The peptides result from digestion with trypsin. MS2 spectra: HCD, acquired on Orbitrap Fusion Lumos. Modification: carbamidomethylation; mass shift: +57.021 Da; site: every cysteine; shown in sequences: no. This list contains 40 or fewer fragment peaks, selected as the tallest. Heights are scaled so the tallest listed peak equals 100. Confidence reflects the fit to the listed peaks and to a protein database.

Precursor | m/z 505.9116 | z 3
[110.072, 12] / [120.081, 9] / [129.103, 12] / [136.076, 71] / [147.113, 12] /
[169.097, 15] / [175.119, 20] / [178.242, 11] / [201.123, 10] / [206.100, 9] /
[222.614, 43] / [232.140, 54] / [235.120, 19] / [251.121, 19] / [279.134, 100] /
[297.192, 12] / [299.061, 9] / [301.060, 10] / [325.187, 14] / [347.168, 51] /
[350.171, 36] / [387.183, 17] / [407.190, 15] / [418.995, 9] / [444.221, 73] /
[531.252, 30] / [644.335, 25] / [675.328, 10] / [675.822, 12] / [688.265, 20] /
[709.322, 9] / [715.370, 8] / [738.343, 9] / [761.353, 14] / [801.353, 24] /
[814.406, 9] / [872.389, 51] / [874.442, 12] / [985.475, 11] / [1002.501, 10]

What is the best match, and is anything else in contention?
* YQGHSDIALSPN[Deamidated]GR | 0.99

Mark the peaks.
H immonium: 110.07
Y immonium: 136.08
y1: 175.12
LS internal: 201.12
y4++: 222.61
y2: 232.14
y3: 347.17
y4: 444.22
y5: 531.25
y6: 644.34
b6: 688.27
y7: 715.37
b7: 801.35
b8: 872.39
b9: 985.48

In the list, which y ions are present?
y1, y2, y3, y4, y5, y6 and y7.

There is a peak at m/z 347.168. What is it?
Identity of m/z 347.168: y3 - the last 3 residues (NGR), charge 1+.

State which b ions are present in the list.
b6, b7, b8 and b9.

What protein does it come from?
Alpha-ribazole phosphatase (Moth_1105, Q2RJH0), residues 22 to 35; number of other genes with the same peptide: 1.